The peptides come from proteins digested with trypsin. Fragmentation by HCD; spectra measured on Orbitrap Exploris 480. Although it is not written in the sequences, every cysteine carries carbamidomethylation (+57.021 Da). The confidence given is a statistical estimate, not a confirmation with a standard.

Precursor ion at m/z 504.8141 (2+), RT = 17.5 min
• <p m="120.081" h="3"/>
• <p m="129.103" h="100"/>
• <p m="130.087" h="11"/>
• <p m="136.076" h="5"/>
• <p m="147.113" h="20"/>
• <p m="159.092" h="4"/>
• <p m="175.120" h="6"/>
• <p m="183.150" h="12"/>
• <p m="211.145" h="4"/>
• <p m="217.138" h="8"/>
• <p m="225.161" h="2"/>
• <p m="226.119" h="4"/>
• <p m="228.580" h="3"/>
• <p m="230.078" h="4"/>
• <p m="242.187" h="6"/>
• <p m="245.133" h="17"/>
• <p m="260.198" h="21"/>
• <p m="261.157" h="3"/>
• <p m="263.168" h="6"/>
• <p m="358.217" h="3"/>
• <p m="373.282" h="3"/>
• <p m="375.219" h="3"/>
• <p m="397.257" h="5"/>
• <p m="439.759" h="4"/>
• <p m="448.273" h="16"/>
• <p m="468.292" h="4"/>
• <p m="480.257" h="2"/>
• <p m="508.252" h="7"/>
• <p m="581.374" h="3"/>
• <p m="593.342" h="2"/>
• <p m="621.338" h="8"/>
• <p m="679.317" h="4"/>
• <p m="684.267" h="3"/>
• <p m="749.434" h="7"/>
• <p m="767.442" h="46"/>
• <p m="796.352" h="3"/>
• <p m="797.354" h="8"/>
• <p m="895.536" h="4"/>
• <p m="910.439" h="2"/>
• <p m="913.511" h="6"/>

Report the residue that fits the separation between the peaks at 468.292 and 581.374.
The difference is 113.082, which corresponds to leucine or isoleucine (L/I), residue mass 113.084.

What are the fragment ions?
147.113 y1 +K, 260.198 y2 +L, 397.257 y3 +H, 468.292 y4 +A, 581.374 y5 +I, 767.442 y7 +GE, 895.536 y8 +K, 448.273 y8^2, 242.187 b2 +LK, 749.434 b7, 375.219 b7^2, 129.103 y1-18, 130.087 y1-17, 439.759 y8-17^2, 225.161 b2-17

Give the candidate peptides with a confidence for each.
LKGEIAHLK
Probability: 99%

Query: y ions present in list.
y1, y2, y3, y4, y5, y7 and y8.

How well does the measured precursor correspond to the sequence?
Calc. m/z 504.8137, error +0.9 ppm.